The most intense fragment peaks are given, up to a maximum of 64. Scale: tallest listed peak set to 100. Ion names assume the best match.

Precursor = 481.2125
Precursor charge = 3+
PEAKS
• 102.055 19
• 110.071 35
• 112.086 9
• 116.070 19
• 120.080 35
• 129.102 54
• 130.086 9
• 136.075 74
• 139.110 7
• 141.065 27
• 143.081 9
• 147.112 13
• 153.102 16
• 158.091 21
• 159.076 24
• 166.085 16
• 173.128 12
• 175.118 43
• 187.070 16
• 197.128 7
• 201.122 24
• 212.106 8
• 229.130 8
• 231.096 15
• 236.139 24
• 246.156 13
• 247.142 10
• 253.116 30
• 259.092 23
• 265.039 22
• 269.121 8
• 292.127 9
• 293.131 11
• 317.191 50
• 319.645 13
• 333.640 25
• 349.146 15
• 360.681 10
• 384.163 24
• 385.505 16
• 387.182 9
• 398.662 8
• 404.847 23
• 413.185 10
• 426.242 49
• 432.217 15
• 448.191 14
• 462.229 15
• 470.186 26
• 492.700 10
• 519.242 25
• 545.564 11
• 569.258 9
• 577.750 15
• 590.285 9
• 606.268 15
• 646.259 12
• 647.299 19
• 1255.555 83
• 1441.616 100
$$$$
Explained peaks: 175.118 = y1; 246.156 = y2; 317.191 = y3; 432.217 = y4; 519.242 = y5; 590.285 = y6; 647.299 = y7; 492.700 = y10++; 577.750 = y12++; 385.505 = y12+++; 1255.555 = y13; 187.070 = b2; 158.091 = y1-NH3; 229.130 = y2-NH3; 448.191 = y9-H2O++; 159.076 = a2; 1441.616 = parent; 387.182 = int. DTGI; 112.086 = imm(R-NH3)
Sequences that fit:
1) ADTGIAVEGASDAAR with a calcium ion in place of two protons (+37.947 Da) (unlocalised), probability 0.90
Source protein: Plasma membrane ATPase (DASC09_048750, A0AAV5QTI6)
Location: 627-641

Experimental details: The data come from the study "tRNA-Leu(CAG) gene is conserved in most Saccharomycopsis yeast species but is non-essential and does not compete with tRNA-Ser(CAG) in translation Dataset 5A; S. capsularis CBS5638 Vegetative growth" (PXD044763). Sample organism: Saccharomycopsis capsularis. Sample details: strain: CBS5638; material: cells; time: 3 days (vegetative growth); medium: YPD agar. Enzyme: trypsin. Mass spectrometer used: Q Exactive. Fragment m/z values are singly charged equivalents where a charge could be assigned, and as recorded otherwise.